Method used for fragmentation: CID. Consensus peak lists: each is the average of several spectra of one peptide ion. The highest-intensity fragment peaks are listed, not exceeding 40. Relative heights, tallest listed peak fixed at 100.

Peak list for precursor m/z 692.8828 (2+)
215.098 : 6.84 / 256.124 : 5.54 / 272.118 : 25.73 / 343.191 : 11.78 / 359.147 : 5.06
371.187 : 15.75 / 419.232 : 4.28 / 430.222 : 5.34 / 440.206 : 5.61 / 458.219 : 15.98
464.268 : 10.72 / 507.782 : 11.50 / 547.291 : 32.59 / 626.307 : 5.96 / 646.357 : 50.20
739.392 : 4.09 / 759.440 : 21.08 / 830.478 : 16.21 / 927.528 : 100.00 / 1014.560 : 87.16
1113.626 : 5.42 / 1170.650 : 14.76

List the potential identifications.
{"DVGVSPAIVGAFPR": "firm, 99%"}

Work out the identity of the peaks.
927.528 y9, 1014.560 y10, 646.357 y6, 547.291 y5, 272.118 b3, 759.440 y7, 830.478 y8, 458.219 b5, 371.187 b4, 1170.650 y12, 343.191 a4, 507.782 y10++, 464.268 y9++, 215.098 b2, 626.307 b7, 440.206 b5-H2O, 256.124 internal-SPA, 1113.626 y11, 430.222 a5, 419.232 y3, 739.392 b8